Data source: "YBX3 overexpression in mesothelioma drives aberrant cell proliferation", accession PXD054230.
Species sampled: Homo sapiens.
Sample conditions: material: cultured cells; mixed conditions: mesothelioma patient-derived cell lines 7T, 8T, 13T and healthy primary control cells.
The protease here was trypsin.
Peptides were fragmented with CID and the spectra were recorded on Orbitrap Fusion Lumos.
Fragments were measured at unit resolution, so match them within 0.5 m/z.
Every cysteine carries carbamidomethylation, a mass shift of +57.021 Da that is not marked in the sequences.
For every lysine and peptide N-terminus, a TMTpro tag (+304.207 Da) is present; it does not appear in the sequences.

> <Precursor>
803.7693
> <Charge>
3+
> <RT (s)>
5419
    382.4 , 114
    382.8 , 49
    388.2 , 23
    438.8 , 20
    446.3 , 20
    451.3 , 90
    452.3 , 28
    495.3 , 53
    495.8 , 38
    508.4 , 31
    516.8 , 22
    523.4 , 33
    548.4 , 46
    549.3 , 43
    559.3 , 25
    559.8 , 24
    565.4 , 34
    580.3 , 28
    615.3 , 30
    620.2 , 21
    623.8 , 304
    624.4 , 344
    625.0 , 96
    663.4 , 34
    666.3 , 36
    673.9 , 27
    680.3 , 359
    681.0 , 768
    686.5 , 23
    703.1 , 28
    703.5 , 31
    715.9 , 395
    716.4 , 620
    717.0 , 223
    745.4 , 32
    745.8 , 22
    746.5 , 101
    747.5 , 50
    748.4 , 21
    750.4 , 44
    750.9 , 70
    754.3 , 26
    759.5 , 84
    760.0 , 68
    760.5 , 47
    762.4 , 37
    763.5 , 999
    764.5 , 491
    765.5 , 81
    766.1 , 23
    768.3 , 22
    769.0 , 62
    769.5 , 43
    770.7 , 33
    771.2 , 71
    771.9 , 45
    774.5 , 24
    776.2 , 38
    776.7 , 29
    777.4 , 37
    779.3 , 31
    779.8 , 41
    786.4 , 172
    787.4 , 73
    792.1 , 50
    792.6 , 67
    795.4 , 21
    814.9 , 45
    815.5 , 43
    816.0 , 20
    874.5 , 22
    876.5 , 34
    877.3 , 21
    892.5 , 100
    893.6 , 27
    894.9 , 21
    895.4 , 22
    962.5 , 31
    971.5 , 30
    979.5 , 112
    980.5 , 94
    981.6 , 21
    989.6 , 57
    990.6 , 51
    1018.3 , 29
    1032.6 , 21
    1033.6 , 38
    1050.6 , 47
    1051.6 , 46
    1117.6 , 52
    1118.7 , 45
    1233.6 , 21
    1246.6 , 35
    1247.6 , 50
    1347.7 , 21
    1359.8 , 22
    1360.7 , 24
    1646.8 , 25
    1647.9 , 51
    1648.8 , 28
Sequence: AIEEELQEIASEPTNK
Conf.: 99%
Modifications: only the fixed ones; Molecular formula: C92[13C]14H175N21[15N]4O37; Bond coverage: 11 of 15; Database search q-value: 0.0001; Precursor neutral mass: 2408.286 Da; Order not fixed by the main ion series: A1-E5
Assignments: 382.4 y4^2 | 451.3 y1 | 452.3 y1 isotope | 565.4 y2 | 623.8 b8^2 | 666.3 y3 | 680.3 b9^2 | 715.9 b10^2 | 745.4 y4-H2O | 746.5 y4-NH3 | 759.5 b11^2 | 763.5 y4 | 764.5 y4 isotope | 874.5 y5-H2O | 876.5 b5 | 877.3 b5 isotope | 892.5 y5 | 893.6 y5 isotope | 979.5 y6 | 989.6 b6 | 1032.6 y7-H2O | 1050.6 y7 | 1117.6 b7 | 1118.7 b7 isotope | 1246.6 b8 | 1359.8 b9 | 1646.8 b12